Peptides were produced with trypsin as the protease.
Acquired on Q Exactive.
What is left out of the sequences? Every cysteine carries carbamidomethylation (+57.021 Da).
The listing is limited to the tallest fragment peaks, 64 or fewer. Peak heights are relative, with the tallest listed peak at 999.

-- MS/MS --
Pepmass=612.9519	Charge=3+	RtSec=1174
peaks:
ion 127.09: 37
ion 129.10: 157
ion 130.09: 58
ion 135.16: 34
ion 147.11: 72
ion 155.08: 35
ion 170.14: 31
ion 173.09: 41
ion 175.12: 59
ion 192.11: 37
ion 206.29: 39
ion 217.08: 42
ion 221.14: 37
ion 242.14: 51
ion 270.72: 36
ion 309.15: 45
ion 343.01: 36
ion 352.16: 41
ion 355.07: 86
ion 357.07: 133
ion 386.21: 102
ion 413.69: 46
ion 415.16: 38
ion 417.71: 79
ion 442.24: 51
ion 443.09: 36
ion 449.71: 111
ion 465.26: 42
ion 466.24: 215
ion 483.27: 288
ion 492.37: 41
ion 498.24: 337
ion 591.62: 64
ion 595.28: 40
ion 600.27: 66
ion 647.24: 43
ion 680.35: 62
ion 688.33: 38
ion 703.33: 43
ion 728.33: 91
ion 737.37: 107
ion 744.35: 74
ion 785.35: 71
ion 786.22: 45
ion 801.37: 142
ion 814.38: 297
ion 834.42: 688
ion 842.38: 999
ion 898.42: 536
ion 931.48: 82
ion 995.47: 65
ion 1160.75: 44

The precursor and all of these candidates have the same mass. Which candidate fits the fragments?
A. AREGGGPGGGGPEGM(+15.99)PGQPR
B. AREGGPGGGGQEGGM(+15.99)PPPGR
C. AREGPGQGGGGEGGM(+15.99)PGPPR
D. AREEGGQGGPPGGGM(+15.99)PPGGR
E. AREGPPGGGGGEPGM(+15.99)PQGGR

Candidate D: AREEGGQGGPPGGGM(+15.99)PPGGR. Looking at matched b and y ions, we get 1 for A, 1 for B, 1 for C, 14 for D and 1 for E.

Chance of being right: 99%
Fragment assignments:
internal-GP-CO 127.09
internal-GP 155.08
y1 175.12
y5 2+ 242.14
internal-GGPP 309.15
y4 386.21
y10-CH4SO 2+ 417.71
y10 2+ 449.71
y5-NH3 466.24
y5 483.27
y11 2+ 498.24
prec-CH4SO 3+ 591.62
b14-H2O 2+ 595.28
b6 600.27
y8-CH4SO 680.35
b7 728.33
y9-CH4SO 737.37
y8 744.35
b8 785.35
y9 801.37
a9 814.38
y10-CH4SO 834.42
b9 842.38
y10 898.42
y11-CH4SO 931.48
y11 995.47